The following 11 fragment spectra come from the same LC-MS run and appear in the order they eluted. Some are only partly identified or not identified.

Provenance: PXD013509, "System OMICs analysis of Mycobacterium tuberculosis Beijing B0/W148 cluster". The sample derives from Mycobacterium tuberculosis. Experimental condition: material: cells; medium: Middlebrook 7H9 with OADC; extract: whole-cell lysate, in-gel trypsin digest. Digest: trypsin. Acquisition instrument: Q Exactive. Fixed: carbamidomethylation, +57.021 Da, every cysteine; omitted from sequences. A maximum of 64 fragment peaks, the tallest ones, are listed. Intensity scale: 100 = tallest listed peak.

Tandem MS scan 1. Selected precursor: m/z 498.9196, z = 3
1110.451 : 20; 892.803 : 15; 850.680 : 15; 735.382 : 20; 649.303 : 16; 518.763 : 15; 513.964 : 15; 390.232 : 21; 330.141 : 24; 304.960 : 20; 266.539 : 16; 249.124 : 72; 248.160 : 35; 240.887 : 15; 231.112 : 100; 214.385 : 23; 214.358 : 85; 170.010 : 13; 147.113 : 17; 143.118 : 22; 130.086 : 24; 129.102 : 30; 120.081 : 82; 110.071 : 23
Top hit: EFAGLNQHAHAATK
Probability: 90%
Other contenders: n/a
Modifications: none; Formula: C65H99N21O20; Cleavages seen: 4 of 13; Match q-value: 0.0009; From protein: Enoyl-CoA hydratase EchA3 (echA3, A0A2I7W4I2); Location: 194-207
Fragment matches: 110.07 is Imm-H; 120.08 is Imm-F; 129.10 is y_1-H2O; 130.09 is y_1-NH3; 147.11 is y_1; 248.16 is y_2; 249.12 is a_2; 330.14 is b_3-H2O; 390.23 is y_4; 735.38 is y_7

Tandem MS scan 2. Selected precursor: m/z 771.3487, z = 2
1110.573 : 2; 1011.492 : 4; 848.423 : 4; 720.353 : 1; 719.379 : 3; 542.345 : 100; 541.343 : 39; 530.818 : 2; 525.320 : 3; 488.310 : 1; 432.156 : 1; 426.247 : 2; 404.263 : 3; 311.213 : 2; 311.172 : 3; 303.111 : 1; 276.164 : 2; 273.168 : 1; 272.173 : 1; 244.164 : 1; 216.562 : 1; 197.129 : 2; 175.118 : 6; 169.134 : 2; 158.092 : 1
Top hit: GGMGEVYEAEDTRK
Probability: 90%
Other contenders: n/a
Modifications: none; Formula: C63H100N18O25S; Cleavages seen: 6 of 13; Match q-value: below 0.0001; From protein: Serine/threonine-protein kinase PknD (pknD, P9WI79); Location: 24-37
Fragment matches: 303.11 is b_4; 404.26 is y_3; 432.16 is b_5; 719.38 is y_6; 848.42 is y_7; 1011.49 is y_8; 1110.57 is y_9

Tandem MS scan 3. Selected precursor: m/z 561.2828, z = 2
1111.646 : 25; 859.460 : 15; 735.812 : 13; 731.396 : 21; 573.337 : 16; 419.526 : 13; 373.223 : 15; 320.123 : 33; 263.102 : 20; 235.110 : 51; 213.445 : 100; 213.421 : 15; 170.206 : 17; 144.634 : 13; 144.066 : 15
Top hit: DFGASAVTPTR
Probability: 99%
Other contenders: n/a
Modifications: none; Formula: C48H76N14O17; Cleavages seen: 5 of 10; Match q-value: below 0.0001
Fragment matches: 235.11 is a_2; 263.10 is b_2; 320.12 is b_3; 373.22 is y_3; 573.34 is y_5; 731.40 is y_7; 859.46 is y_9

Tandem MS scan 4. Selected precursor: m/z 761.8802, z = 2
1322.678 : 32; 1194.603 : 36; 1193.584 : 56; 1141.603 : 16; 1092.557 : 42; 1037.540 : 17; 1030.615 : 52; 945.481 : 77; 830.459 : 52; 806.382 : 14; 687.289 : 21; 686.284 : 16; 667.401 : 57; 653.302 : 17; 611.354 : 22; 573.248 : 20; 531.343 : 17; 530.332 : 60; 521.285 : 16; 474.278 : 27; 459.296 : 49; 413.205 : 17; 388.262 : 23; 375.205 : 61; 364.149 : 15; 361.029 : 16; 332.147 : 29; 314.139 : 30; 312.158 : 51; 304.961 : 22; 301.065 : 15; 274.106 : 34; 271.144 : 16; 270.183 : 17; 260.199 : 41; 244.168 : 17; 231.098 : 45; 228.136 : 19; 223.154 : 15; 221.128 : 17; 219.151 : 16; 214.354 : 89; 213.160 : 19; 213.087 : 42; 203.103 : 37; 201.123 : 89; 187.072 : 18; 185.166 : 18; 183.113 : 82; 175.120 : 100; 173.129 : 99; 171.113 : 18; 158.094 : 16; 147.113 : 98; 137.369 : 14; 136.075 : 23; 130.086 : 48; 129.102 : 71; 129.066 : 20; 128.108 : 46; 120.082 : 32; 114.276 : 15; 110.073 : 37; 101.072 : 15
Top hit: VTETFDYHAAGAIK
Probability: 99%
Other contenders: n/a
Modifications: none; Formula: C69H103N17O22; Cleavages seen: 11 of 13; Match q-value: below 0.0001; From protein: Uncharacterized protein Rv0088 (Rv0088, P9WM73); Location: 176-189
Fragment matches: 101.07 is internal-AG-CO; 110.07 is Imm-H; 120.08 is Imm-F; 129.07 is internal-AG; 129.10 is y_1-H2O; 130.09 is y_1-NH3; 136.08 is Imm-Y; 147.11 is y_1; 173.13 is a_2; 183.11 is b_2-H2O; 201.12 is b_2; 203.10 is internal-TE-CO; 213.09 is internal-TE-H2O; 231.10 is internal-TE; 260.20 is y_2; 271.14 is internal-AAGA; 312.16 is b_3-H2O; 314.14 is internal-TET-H2O; 332.15 is internal-TET; 388.26 is y_4; 413.21 is b_4-H2O; 459.30 is y_5; 530.33 is y_6; 653.30 is y_12-NH3^2; 667.40 is y_7; 830.46 is y_8; 945.48 is y_9; 1092.56 is y_10; 1193.58 is y_11

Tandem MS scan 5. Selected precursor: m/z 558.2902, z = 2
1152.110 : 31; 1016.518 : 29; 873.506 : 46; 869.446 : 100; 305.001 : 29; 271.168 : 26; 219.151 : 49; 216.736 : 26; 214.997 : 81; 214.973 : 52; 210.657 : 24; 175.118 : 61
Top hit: VFGSWNLHR
Probability: 90%
Other contenders: n/a
Modifications: none; Formula: C52H74N16O12; Cleavages seen: 3 of 8; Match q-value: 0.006
Fragment matches: 175.12 is y_1; 219.15 is a_2; 869.45 is y_7; 1016.52 is y_8

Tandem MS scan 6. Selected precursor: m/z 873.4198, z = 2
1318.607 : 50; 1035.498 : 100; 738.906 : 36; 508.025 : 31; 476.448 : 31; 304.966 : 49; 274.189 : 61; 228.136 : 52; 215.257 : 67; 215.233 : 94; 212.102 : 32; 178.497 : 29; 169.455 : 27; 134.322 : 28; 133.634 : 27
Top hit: LGEQPADPATFTEDVR
Probability: 60%
Other contenders: n/a
Fragment matches: 274.19 is y_2; 1035.50 is y_9; 1318.61 is y_12

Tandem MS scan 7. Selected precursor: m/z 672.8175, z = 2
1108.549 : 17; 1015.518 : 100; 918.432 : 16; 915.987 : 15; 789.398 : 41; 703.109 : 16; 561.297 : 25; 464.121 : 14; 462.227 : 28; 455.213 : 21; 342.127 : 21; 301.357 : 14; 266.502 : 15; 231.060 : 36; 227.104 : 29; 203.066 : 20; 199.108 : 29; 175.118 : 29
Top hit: DDVPEDIVASER
Probability: 99%
Other contenders: n/a
Modifications: none; Formula: C55H89N15O24; Cleavages seen: 5 of 11; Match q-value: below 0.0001; From protein: Elongation factor Ts (tsf, P9WNM1); Location: 191-202
Fragment matches: 175.12 is y_1; 199.11 is internal-PE-CO; 203.07 is a_2; 227.10 is internal-PE; 231.06 is b_2; 342.13 is internal-PED; 455.21 is internal-PEDI; 462.23 is y_4; 561.30 is y_5; 789.40 is y_7

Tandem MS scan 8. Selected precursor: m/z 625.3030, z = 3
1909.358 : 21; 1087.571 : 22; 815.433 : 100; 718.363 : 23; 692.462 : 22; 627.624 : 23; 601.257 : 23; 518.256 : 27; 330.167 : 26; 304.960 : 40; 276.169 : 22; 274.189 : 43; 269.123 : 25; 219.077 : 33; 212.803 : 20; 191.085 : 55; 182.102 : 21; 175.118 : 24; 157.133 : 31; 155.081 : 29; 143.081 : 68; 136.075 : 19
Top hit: SMSELAAPGNTPSLDEVR
Probability: 90%
Other contenders: n/a
Modifications: none; Formula: C77H128N22O30S; Cleavages seen: 6 of 17; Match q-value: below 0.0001; From protein: PspA protein (pspA, P9WHP5); Location: 173-190
Fragment matches: 143.08 is internal-AA; 155.08 is internal-PG; 175.12 is y_1; 191.09 is a_2; 219.08 is b_2; 269.12 is internal-PGN; 274.19 is y_2; 330.17 is internal-SEL; 518.26 is y_4; 601.26 is b_6-H2O; 718.36 is y_6; 815.43 is y_7

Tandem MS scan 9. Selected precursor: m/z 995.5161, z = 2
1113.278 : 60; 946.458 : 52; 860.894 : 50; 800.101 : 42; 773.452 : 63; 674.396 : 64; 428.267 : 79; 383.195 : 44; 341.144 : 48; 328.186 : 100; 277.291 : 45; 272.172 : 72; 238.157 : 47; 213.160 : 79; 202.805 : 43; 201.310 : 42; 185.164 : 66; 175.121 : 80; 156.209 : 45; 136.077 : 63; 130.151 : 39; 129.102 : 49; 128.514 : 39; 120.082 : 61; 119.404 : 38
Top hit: LVDLSDAGM[+15.9949]EGIVFVGVPR
Probability: 90%
Other contenders: n/a
Modifications: oxidation on M9; Formula: C88H144N22O28S; Cleavages seen: 7 of 18; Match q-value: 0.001
Fragment matches: 120.08 is Imm-F; 175.12 is y_1; 185.16 is a_2; 213.16 is b_2; 272.17 is y_2; 328.19 is b_3; 428.27 is y_4; 674.40 is y_6; 773.45 is y_7

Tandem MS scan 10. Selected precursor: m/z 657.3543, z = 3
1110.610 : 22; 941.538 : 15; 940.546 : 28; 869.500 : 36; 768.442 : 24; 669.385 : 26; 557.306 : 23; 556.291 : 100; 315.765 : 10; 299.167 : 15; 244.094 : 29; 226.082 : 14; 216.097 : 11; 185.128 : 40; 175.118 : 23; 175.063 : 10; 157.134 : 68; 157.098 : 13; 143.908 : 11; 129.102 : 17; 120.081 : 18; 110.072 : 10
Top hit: ALNEFGVEGLATVIPFHR
Probability: 90%
Other contenders: n/a
Modifications: none; Formula: C91H140N24O25; Cleavages seen: 8 of 17; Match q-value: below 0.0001; From protein: Biotin-dependent acyl-coenzyme A carboxylase alpha3 subunit (accA3, P96890); Location: 415-432
Fragment matches: 110.07 is Imm-H; 120.08 is Imm-F; 129.10 is internal-GV-CO; 157.10 is internal-GV; 157.13 is a_2; 175.12 is y_1; 185.13 is b_2; 216.10 is internal-NE-CO; 226.08 is internal-NE-H2O; 244.09 is internal-NE; 299.17 is b_3; 556.29 is y_4; 669.39 is y_5; 768.44 is y_6; 869.50 is y_7; 940.55 is y_8

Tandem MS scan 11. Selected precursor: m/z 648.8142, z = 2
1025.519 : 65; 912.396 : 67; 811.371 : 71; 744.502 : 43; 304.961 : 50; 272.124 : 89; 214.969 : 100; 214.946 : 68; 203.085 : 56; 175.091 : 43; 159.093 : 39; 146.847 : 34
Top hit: DGVLTSFDWTR
Probability: 60%
Other contenders: n/a
Fragment matches: 159.09 is Imm-W; 272.12 is b_3; 811.37 is y_6; 1025.52 is y_8